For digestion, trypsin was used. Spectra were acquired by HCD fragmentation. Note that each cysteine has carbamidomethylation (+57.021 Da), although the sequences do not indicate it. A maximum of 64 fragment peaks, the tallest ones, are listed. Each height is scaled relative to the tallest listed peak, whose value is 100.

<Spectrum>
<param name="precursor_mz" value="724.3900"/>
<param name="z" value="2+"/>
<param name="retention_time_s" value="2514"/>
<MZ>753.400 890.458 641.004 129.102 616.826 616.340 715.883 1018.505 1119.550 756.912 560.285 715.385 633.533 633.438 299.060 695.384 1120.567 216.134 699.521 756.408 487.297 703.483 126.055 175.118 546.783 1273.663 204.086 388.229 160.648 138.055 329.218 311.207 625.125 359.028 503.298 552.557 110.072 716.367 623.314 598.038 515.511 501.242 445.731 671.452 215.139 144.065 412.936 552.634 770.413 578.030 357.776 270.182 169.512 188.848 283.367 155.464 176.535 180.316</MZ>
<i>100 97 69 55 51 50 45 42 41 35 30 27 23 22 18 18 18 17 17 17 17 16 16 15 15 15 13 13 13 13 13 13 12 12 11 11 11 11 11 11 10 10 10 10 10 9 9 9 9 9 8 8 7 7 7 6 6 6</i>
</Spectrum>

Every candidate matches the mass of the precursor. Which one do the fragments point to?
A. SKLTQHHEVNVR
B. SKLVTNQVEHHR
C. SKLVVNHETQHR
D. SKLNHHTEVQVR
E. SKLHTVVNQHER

Candidate A: SKLTQHHEVNVR. Looking at matched b and y ions, we get 15 for A, 7 for B, 7 for C, 7 for D and 7 for E.

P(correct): 0.99
Assigned peaks:
| m/z | ion |
|---|---|
| 175.118 | y1 |
| 388.229 | y3 |
| 487.297 | y4 |
| 616.340 | y5 |
| 753.400 | y6 |
| 890.458 | y7 |
| 445.731 | y7^2+ |
| 1018.505 | y8 |
| 1119.550 | y9 |
| 560.285 | y9^2+ |
| 616.826 | y10^2+ |
| 216.134 | b2 |
| 329.218 | b3 |
| 695.384 | b6 |
| 1273.663 | b11 |
| 501.242 | y8-17^2+ |
| 311.207 | b3-18 |
| 715.385 | p-18^2+ |
| 715.883 | p-17^2+ |
| 215.139 | int LT |
| 110.072 | imm H |